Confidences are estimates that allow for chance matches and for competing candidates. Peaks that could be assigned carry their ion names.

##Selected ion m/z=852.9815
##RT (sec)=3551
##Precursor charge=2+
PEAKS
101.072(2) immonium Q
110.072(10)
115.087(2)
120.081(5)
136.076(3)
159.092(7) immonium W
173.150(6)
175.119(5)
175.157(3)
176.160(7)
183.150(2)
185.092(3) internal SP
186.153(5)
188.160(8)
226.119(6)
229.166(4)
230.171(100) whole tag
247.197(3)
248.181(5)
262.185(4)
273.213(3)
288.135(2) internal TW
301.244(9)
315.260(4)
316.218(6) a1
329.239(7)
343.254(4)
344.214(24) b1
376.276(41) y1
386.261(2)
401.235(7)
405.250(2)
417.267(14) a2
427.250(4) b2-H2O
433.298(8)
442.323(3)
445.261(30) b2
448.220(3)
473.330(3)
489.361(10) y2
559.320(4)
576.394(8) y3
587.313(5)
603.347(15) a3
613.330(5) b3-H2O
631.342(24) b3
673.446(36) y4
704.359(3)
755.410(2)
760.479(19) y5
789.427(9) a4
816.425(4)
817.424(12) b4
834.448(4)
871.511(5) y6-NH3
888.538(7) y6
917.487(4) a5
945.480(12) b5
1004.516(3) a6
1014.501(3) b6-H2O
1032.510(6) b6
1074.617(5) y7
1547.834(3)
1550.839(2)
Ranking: {"[TMT6plex]-NTWWQSPSIK[TMT6plex]": 0.99}
Modified residues: a TMT 6/10/11-plex tag on the N-terminus and a TMT 6/10/11-plex tag on K10 | Precursor error: +4.9 ppm | Matched intensity: 72% | Bonds covered: 9 of 9 | Protein: Laminin subunit alpha-2 (Lama2, Q60675) | Protein's organism: Mus musculus | Neutral mass: 1703.948 Da | Residues whose order the peaks leave open: none

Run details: This sample is of Mus musculus origin. Sample details: material: skeletal muscle. Enzymatic digestion was performed using trypsin. Run on Q Exactive HF.